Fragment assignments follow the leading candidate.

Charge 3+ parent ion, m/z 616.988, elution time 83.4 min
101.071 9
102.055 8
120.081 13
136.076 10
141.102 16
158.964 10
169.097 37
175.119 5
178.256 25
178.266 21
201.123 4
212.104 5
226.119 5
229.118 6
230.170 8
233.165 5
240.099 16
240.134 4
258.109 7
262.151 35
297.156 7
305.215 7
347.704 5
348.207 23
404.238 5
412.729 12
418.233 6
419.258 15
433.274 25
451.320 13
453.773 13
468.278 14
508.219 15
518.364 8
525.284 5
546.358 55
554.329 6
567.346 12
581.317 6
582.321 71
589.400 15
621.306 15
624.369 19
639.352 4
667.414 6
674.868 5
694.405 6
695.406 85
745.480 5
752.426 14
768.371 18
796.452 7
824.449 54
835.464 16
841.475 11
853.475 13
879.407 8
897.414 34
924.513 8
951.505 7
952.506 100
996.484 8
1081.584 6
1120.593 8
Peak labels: {"imm(E)": 102.055, "imm(F)": 120.081, "imm(Y)": 136.076, "y1": 175.119, "y2": 262.151, "intact tag": 305.215, "b1": 468.278, "y4": 508.219, "b2": 567.346, "y5": 621.306, "b3": 624.369, "a4": 667.414, "b4": 695.406, "b5": 752.426, "y6": 768.371, "b6-H2O": 835.464, "b6": 853.475, "y7-H2O": 879.407, "y7": 897.414, "y8": 996.484, "b8": 1081.584}
Likeliest peptide: (+304.21)-YVGAGTVEFIMDSR - 0.99
Modifications: a TMTpro tag on the N-terminus
Chemical formula: C76[13C]7H130N18[15N]2O25S
Cleavages seen: 12 of 13
Measured neutral mass: 1847.942 Da
Residues whose order the peaks leave open: M11-D12

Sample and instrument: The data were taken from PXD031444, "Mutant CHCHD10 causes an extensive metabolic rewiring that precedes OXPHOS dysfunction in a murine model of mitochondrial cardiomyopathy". Biological source: Mus musculus. Sample conditions: material: heart. Peptides were generated by digestion with trypsin. Fragmentation: HCD; instrument: Orbitrap Fusion Lumos.